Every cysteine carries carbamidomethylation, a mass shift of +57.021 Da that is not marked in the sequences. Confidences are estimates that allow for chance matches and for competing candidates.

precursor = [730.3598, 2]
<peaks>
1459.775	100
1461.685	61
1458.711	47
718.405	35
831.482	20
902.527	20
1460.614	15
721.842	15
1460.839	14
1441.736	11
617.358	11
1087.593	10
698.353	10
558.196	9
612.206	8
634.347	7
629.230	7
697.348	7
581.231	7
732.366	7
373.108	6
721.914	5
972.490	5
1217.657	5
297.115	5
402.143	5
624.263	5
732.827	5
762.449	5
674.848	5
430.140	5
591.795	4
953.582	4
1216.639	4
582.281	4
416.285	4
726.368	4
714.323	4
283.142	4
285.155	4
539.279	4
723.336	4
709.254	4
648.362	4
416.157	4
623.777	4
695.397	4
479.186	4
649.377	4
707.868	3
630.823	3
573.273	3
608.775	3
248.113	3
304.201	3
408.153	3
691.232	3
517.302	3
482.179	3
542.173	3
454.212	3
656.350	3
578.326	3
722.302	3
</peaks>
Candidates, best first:
1) SN(-nh3)GMGQALTSNLGVK	0.70
2) other	0.30
Precursor neutral mass: 1458.705 Da
Peak labels:
416.285,y4+
617.358,y6+
718.405,y7+
831.482,y8+
902.527,y9+
1087.593,y11+
430.140,b5+
558.196,b6+
629.230,b7+
612.206,b7-NH3+
402.143,a5+
721.842,parent-NH3++
285.155,int. NLG

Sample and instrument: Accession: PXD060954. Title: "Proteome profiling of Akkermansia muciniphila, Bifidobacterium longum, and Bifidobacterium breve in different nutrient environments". Organism of origin: Akkermansia muciniphila ATCC BAA-835. Experimental condition: strain: ATCC BAA-835; treatment: monoculture; medium: BHI base medium; material: cell pellet; time: 24 h. Enzyme used for proteolysis: trypsin. What were the spectra measured on? timsTOF Pro.